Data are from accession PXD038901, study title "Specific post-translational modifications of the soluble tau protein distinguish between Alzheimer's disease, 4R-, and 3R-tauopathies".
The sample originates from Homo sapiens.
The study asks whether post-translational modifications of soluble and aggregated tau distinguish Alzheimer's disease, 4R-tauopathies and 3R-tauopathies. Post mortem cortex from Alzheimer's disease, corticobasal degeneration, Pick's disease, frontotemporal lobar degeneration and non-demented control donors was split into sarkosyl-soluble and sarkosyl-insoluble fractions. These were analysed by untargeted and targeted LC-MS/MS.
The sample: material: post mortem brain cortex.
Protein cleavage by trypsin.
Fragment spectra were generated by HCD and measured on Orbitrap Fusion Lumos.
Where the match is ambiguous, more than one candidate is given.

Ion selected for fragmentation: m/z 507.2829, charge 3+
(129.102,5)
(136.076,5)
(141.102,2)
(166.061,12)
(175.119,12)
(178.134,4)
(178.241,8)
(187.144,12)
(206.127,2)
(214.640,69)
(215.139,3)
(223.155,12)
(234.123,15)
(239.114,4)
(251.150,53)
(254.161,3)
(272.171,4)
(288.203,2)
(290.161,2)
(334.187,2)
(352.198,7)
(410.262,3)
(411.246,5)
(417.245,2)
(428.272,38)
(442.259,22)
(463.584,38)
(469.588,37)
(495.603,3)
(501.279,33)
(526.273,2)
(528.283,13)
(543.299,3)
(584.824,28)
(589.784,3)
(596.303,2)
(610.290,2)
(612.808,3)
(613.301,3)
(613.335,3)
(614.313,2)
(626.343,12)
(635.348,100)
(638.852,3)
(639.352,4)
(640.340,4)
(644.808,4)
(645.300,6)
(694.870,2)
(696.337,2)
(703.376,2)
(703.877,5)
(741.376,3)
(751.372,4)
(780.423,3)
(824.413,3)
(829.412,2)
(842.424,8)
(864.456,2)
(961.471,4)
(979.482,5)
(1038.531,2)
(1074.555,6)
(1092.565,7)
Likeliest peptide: LHTLGDNLLDPRR
P(correct): 99%
Modifications: none; Elemental formula: C65H110N22O20; Calculated monoisotopic mass: 1518.8267 Da; Precursor mass error: +0.1 ppm; Share of listed intensity explained: 75%; Backbone bonds with an ion: 10 of 12; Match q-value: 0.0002; Protein match: Laminin subunit beta-2 (LAMB2, P55268); Protein positions: 252-264; Measured neutral mass: 1518.827 Da; Order not shown by the fragments: G5-D6, P11-R12
Matched peaks: 635.348: y11²⁺ | 214.640: y3²⁺ | 251.150: b2 | 428.272: y3 | 469.588: y12³⁺ | 501.279: precursor-H2O³⁺ | 584.824: y10²⁺ | 442.259: y7²⁺ | 528.283: y9²⁺ | 626.343: y11-H2O²⁺ | 175.119: y1 | 187.144: internal TL-CO | 223.155: a2 | 1092.565: b10 | 352.198: b3 | 1074.555: b10-H2O | 411.246: y3-NH3 | 703.877: y12²⁺ | 239.114: internal HT | 639.352: y5-NH3 | 751.372: b7 | 254.161: internal PR | 543.299: y4 | 215.139: internal TL | 410.262: y3-H2O | 334.187: b3-H2O | 526.273: y4-NH3 | 864.456: b8 | 694.870: y12-H2O²⁺ | 1038.531: y9-NH3 | 206.127: y3-NH3²⁺